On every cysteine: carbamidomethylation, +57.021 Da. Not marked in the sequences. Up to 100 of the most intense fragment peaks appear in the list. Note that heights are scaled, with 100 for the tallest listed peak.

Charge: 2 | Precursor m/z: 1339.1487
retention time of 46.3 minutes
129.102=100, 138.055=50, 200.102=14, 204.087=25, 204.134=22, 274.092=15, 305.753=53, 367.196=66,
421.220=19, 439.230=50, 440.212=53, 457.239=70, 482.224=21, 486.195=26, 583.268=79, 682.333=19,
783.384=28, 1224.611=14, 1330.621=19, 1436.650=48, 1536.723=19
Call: QAKEPCVESLVSQYFQTVTDYGK, 0.90
Calculated mass: 2676.2741 Da; Mass error: +3.3 ppm; Intensity explained: 73%; Bond coverage: 9 of 22; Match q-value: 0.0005; Source protein: Apolipoprotein A-II (APOA2, P02652); Precursor neutral mass: 2676.283 Da; Residues whose order the peaks leave open: Q1-A2, K3-E4, P5-V11, S12-Q16, G22-K23
Assigned peaks:
129.102 → y1-H2O
200.102 → b2
204.134 → y2
367.196 → y3
439.230 → b4-H2O
440.212 → b4-NH3
457.239 → b4
482.224 → y4
583.268 → y5
682.333 → y6
783.384 → y7
1330.621 → precursor-NH3++
1436.650 → y12

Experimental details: This one is from Homo sapiens. Conditions of this sample: material: HDL from plasma; clinical group: healthy control (potential kidney donor). Protein cleavage by trypsin. Instrument used: Q Exactive.